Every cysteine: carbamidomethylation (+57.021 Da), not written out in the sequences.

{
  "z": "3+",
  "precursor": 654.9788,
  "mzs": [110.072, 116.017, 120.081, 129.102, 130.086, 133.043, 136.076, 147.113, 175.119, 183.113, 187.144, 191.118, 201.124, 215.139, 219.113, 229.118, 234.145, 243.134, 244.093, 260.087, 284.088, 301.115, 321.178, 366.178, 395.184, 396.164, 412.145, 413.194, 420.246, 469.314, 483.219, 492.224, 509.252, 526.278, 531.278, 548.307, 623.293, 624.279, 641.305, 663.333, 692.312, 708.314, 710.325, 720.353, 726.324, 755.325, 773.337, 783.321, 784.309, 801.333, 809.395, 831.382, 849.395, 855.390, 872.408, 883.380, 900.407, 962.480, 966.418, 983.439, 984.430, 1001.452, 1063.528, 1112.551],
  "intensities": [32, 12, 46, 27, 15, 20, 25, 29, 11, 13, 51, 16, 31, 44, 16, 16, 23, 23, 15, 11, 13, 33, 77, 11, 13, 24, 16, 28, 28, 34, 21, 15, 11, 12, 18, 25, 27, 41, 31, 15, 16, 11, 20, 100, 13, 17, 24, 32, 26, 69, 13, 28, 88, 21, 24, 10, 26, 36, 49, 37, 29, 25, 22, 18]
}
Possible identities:
#1 QFHLDCVTLEGDQVSSK (0.99)
Cleavages seen: 14 of 16
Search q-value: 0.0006
Observed mass: 1961.915 Da
Residues whose order the peaks leave open: Q1-H3
Peaks accounted for:
  110.072 immonium H
  120.081 immonium F
  129.102 y1-18
  130.086 y1-17
  133.043 immonium C(cam)
  147.113 y1
  183.113 internal VT-18
  187.144 internal TL-28
  201.124 internal VT
  215.139 internal TL
  229.118 internal LD
  234.145 y2
  243.134 internal LE
  244.093 internal DQ
  301.115 internal GDQ
  321.178 y3
  366.178 internal HLD
  395.184 b3-18
  396.164 b3-17
  413.194 b3
  420.246 y4
  492.224 b8-18(2+)
  509.252 b4-17
  526.278 b4
  531.278 y5-17
  548.307 y5
  623.293 b5-18
  624.279 b5-17
  641.305 b5
  663.333 y6
  708.314 b12(2+)
  710.325 y13-18(2+)
  720.353 y7
  773.337 a6
  783.321 b6-18
  784.309 b6-17
  801.333 b6
  831.382 y8-18
  849.395 y8
  872.408 a7
  883.380 b7-17
  900.407 b7
  962.480 y9
  983.439 b8-18
  984.430 b8-17
  1001.452 b8
  1063.528 y10

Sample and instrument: Species listed for the study: Spodoptera frugiperda and Trichoplusia ni. The sample: strain: Sf21; material: cells; extract: tryptic peptides, high pH reversed-phase prefractionated; method: MaxQuant Andromeda peak list, HCD FTMS. Digestion enzyme: trypsin. These are deconvoluted peaks, so an ion of higher charge, the precursor included, can appear at its 1+ m/z.